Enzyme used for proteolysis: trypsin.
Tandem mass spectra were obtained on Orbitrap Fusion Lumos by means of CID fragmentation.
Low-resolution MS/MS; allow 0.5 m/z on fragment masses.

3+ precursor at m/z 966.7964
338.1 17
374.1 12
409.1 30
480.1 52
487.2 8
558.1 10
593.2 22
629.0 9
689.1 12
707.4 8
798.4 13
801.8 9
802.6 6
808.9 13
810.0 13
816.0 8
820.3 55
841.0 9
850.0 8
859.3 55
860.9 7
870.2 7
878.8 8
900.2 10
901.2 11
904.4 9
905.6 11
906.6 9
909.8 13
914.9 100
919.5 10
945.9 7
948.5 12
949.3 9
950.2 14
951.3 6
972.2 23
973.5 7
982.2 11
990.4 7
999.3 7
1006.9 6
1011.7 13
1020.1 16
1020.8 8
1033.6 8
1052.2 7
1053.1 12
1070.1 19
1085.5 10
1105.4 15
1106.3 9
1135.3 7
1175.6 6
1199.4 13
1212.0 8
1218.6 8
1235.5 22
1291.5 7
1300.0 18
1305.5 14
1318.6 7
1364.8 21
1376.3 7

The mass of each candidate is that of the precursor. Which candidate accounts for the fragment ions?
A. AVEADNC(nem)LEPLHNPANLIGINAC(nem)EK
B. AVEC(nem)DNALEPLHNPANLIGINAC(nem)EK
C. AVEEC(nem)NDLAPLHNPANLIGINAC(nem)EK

Option C, AVEEC(nem)NDLAPLHNPANLIGINAC(nem)EK.

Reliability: 99%
Peak assignments: 558.1 y4-NH3 | 689.1 y5 | 810.0 y14++ | 859.3 y7 | 914.9 y16++ | 950.2 y17++ | 972.2 y8 | 982.2 b8-NH3 | 999.3 b8 | 1006.9 y18++ | 1020.1 b18++ | 1052.2 b9-H2O | 1070.1 b9 | 1085.5 y9 | 1105.4 b20++ | 1199.4 y10 | 1235.5 y21++ | 1300.0 y22++ | 1364.8 y23++ | 1376.3 b24++